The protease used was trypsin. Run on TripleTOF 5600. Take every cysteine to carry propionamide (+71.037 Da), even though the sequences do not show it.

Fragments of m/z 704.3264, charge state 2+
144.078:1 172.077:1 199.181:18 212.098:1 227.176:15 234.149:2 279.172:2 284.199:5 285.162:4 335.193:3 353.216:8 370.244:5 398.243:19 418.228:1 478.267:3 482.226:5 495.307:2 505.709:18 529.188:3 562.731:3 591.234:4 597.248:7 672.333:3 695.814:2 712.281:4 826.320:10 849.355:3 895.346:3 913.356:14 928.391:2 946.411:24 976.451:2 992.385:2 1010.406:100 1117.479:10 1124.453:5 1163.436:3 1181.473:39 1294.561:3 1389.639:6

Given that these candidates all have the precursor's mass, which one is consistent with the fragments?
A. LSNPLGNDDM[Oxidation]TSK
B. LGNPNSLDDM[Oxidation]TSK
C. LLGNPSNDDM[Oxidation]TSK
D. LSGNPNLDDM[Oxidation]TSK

C, i.e. LLGNPSNDDM[Oxidation]TSK.

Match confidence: confident
Labelled peaks: [(199.181, "a2"), (227.176, "b2"), (234.149, "y2"), (284.199, "b3"), (335.193, "y3"), (370.244, "a4"), (398.243, "b4"), (418.228, "y4-CH4SO"), (478.267, "b5-NH3"), (482.226, "y4"), (505.709, "y9++"), (529.188, "internal PSNDD"), (562.731, "y10++"), (591.234, "y11++"), (597.248, "y5"), (695.814, "precursor-NH3++"), (712.281, "y6"), (826.320, "y7"), (849.355, "y8-CH4SO"), (895.346, "y8-H2O"), (913.356, "y8"), (946.411, "y9-CH4SO"), (992.385, "y9-H2O"), (1010.406, "y9"), (1117.479, "y11-CH4SO"), (1124.453, "y10"), (1181.473, "y11"), (1294.561, "y12")]